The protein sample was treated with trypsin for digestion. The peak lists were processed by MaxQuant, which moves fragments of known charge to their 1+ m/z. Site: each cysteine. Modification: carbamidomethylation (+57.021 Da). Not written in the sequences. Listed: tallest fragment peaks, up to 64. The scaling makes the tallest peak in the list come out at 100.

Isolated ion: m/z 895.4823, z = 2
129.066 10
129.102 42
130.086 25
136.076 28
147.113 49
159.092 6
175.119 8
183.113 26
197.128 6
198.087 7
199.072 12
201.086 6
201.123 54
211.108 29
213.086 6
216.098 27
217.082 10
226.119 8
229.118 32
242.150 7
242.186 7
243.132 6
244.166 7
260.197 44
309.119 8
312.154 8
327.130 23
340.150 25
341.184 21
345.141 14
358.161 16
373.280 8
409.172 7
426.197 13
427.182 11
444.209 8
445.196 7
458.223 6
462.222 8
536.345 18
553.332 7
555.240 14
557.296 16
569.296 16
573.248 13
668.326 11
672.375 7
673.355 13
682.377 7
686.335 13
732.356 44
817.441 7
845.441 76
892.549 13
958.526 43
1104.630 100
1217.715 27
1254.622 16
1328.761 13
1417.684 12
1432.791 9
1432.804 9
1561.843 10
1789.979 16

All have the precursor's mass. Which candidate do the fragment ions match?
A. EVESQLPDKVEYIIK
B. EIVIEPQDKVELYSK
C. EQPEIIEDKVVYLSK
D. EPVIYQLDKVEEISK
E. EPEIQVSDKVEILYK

EVESQLPDKVEYIIK, listed as A. In terms of matched b and y ions, the counts are 16 for A, 2 for B, 1 for C, 1 for D and 4 for E.

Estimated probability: 99%
Annotation: 147.113: y1; 260.197: y2; 373.280: y3; 536.345: y4; 892.549: y7; 1104.630: y9; 1217.715: y10; 1432.804: y12; 1561.843: y13; 229.118: b2; 358.161: b3; 445.196: b4; 573.248: b5; 686.335: b6; 1254.622: b11; 1417.684: b12; 129.102: y1-H2O; 130.086: y1-NH3; 242.186: y2-H2O; 211.108: b2-H2O; 340.150: b3-H2O; 427.182: b4-H2O; 555.240: b5-H2O; 668.326: b6-H2O; 201.123: a2; 198.087: int. SQ-H2O; 199.072: int. ES-H2O; 213.086: int. PD; 216.098: int. SQ; 217.082: int. ES; 242.150: int. QL; 327.130: int. ESQ-H2O; 341.184: int. PDK; 345.141: int. ESQ; 444.209: int. VESQ; 458.223: int. ESQL; 569.296: int. PDKVE; 732.356: int. PDKVEY; 136.076: Imm-Y